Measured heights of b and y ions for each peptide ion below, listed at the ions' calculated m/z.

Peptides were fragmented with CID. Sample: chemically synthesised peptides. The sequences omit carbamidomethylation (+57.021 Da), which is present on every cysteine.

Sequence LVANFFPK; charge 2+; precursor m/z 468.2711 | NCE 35
147.113 10 y1
213.160 290 b2
244.166 60 y2
284.197 20 b3
362.195 10 y6 2+
391.234 40 y3
398.240 10 b4
411.729 20 y7 2+
538.302 30 y4
545.308 20 b5
652.345 70 y5
692.377 30 b6
723.382 999 y6
789.429 20 b7
822.451 40 y7

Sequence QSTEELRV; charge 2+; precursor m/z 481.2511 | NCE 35
274.187 888 y2
373.706 333 y6 2+
387.271 999 y3
422.712 777 b7 2+
446.188 444 b4
516.314 777 y4
645.357 222 y5
746.404 222 y6

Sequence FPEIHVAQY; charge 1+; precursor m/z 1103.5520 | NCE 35
374.171 20 b3
480.245 10 y4
487.255 30 b4
617.304 240 y5
624.314 250 b5
723.382 999 b6
730.388 250 y6
794.420 470 b7
859.431 60 y7
922.478 809 b8
956.484 40 y8

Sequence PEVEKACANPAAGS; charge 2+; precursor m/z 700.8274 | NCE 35
227.103 70 b2
234.108 20 y3
326.171 110 b3
402.198 619 y5
443.210 10 b8 2+
455.214 190 b4
500.232 30 b9 2+
516.241 180 y6
538.245 70 y11 2+
548.758 70 b10 2+
583.309 190 b5
584.277 699 b11 2+
587.278 90 y7
619.795 969 b12 2+
648.306 719 b13 2+
652.301 70 y13 2+
654.346 250 b6
747.309 120 y8
814.376 230 b7
818.346 140 y9
885.413 390 b8
946.441 160 y10
999.456 999 b9
1075.484 140 y11
1096.509 40 b10
1167.546 100 b11
1174.552 180 y12
1238.583 20 b12
1303.595 10 y13

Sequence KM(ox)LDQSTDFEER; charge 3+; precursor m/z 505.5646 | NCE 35
290.640 214 y4 2+
304.162 143 y2
316.657 143 b5 2+
348.153 214 y5 2+
360.173 214 b6 2+
389.222 71 b3
398.677 428 y6 2+
410.697 143 b7 2+
433.204 428 y3
442.193 214 y7 2+
468.211 856 b8 2+
541.745 428 b9 2+
580.273 714 y4
606.266 143 b10 2+
632.307 214 b5
670.787 71 b11 2+
695.299 999 y5
719.339 214 b6
796.347 214 y6
820.387 71 b7
883.379 71 y7
935.414 71 b8

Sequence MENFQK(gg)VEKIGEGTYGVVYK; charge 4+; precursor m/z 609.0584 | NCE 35
254.660 20 y4 2+
261.090 150 b2
283.171 20 y5 2+
310.176 110 y2
364.703 270 y6 2+
375.133 80 b3
409.245 230 y3
415.226 40 y7 2+
416.873 30 b9 3+
438.575 90 y12 3+
443.737 50 y8 2+
446.703 80 b6 2+
454.568 30 b10 3+
473.575 50 b11 3+
481.589 20 y13 3+
496.237 80 b7 2+
508.313 170 y4
514.612 90 y14 3+
516.589 120 b12 3+
522.202 140 b4
535.596 70 b13 3+
536.769 20 y10 2+
560.758 70 b8 2+
565.334 999 y5
569.279 310 b14 3+
593.311 270 y11 2+
595.324 410 y15 3+
623.633 40 b15 3+
638.011 50 y16 3+
642.640 160 b16 3+
650.260 170 b5
657.359 90 y12 2+
675.663 180 b17 3+
681.348 240 b10 2+
687.033 160 y17 3+
708.686 120 b18 3+
709.858 120 b11 2+
721.880 280 y13 2+
725.048 619 y18 3+
728.398 539 y6
763.040 240 b19 3+
768.062 370 y19 3+
771.414 430 y14 2+
774.380 160 b12 2+
802.891 150 b13 2+
829.445 60 y7
853.414 430 b14 2+
886.467 90 y8
892.398 100 b6
934.946 60 b15 2+
956.512 50 y16 2+
963.457 110 b16 2+
991.467 20 b7
1012.991 50 b17 2+
1015.509 30 y9
1030.047 10 y17 2+
1062.525 40 b18 2+
1072.531 60 y10
1120.509 30 b8
1185.615 10 y11